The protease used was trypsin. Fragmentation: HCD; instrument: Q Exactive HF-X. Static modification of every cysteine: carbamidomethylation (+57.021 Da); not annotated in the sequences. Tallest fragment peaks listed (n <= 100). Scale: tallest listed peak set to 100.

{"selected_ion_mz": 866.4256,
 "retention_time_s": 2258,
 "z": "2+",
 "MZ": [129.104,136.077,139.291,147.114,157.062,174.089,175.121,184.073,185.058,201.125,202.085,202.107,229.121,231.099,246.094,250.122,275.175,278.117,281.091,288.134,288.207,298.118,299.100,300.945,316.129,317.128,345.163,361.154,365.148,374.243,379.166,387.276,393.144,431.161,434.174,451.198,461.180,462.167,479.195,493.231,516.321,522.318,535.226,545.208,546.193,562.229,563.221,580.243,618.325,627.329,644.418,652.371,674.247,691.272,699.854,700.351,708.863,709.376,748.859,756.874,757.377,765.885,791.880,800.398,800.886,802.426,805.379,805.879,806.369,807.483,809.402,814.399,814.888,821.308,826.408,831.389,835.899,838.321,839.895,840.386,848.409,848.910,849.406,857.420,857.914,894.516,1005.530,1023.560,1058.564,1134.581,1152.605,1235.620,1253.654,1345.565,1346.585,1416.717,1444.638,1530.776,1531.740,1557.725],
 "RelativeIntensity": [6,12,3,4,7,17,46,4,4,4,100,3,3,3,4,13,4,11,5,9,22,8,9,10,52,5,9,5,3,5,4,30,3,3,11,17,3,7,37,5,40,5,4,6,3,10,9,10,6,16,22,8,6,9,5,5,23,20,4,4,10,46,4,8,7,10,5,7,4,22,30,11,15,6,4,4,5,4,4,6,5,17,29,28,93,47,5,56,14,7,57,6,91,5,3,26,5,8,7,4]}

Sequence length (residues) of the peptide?
It has 14 residues.

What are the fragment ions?
175.121 -> y1 +R | 288.207 -> y2 +I | 387.276 -> y3 +V | 516.321 -> y4 +E | 644.418 -> y5 +K | 807.483 -> y6 +Y | 894.516 -> y7 +S | 1023.560 -> y8 +E | 1152.605 -> y9 +E | 1253.654 -> y10 +T | 627.329 -> y10++ | 1416.717 -> y11 +Y | 708.863 -> y11++ | 1530.776 -> y12 +N | 765.885 -> y12++ | 809.402 -> y13++ +S | 202.085 -> b2 +NS | 316.129 -> b3 +N | 479.195 -> b4 +Y | 580.243 -> b5 +T | 1345.565 -> b11 | 1444.638 -> b12 +V | 1557.725 -> b13 +I | 618.325 -> y10-H2O++ | 699.854 -> y11-H2O++ | 700.351 -> y11-NH3++ | 756.874 -> y12-H2O++ | 757.377 -> y12-NH3++ | 800.398 -> y13-H2O++ | 800.886 -> y13-NH3++ | 184.073 -> b2-H2O | 185.058 -> b2-NH3 | 298.118 -> b3-H2O | 299.100 -> b3-NH3 | 461.180 -> b4-H2O | 462.167 -> b4-NH3 | 562.229 -> b5-H2O | 563.221 -> b5-NH3 | 691.272 -> b6-H2O | 821.308 -> b7-NH3 | 174.089 -> a2 | 288.134 -> a3 | 451.198 -> a4 | 857.420 -> p-H2O++ | 857.914 -> p-NH3++ | 201.125 -> internal EV-CO | 229.121 -> internal EV | 231.099 -> internal TE | 250.122 -> internal NY-CO | 278.117 -> internal NY | 361.154 -> internal NYT-H2O | 365.148 -> internal SNY | 379.166 -> internal NYT | 136.077 -> imm Y

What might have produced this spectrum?
NSNYTEESYKEVIR
Confidence: 0.99

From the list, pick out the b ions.
b2, b3, b4, b5, b11, b12 and b13.